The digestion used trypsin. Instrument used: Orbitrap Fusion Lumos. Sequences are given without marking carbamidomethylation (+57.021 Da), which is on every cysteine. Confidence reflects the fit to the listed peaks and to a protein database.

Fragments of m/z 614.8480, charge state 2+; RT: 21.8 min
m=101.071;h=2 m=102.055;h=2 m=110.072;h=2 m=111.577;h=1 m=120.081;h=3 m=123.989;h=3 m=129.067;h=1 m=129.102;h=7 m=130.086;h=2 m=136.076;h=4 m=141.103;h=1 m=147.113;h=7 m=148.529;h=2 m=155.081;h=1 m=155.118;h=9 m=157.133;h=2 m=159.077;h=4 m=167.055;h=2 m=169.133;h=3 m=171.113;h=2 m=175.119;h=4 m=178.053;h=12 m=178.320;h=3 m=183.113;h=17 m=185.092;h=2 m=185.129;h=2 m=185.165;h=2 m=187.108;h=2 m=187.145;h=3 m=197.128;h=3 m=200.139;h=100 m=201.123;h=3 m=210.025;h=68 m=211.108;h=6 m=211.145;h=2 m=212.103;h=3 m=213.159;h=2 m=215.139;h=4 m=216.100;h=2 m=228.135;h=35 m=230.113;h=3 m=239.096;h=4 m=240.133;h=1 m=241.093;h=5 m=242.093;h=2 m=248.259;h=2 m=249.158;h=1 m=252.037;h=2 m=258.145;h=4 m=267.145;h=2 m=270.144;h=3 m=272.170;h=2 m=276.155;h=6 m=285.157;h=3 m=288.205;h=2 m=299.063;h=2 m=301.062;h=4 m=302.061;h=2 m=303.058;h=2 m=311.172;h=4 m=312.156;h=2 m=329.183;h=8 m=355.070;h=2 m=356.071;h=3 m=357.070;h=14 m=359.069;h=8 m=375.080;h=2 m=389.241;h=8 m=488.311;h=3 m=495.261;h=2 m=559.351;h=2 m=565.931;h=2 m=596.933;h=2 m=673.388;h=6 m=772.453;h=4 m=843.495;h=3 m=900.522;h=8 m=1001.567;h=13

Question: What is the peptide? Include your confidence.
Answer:
* NLTGAVNAVIEK (confident, 99%)

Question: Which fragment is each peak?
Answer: 101.071 internal GA-CO | 102.055 imm(E) | 129.067 internal GA | 129.102 y1-H2O | 130.086 y1-NH3 | 147.113 y1 | 159.077 internal TG | 171.113 internal AV | 185.165 internal VI-CO | 187.145 internal LT-CO | 197.128 internal LT-H2O | 200.139 a2 | 211.108 b2-NH3 | 212.103 internal TGA-H2O | 213.159 internal VI | 215.139 internal LT | 228.135 b2 | 230.113 internal TGA | 258.145 y2-H2O | 276.155 y2 | 285.157 internal AVN | 311.172 b3-H2O | 312.156 b3-NH3 | 329.183 b3 | 389.241 y3 | 488.311 y4 | 559.351 y5 | 673.388 y6 | 772.453 y7 | 843.495 y8 | 900.522 y9 | 1001.567 y10

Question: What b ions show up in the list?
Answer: b2 and b3.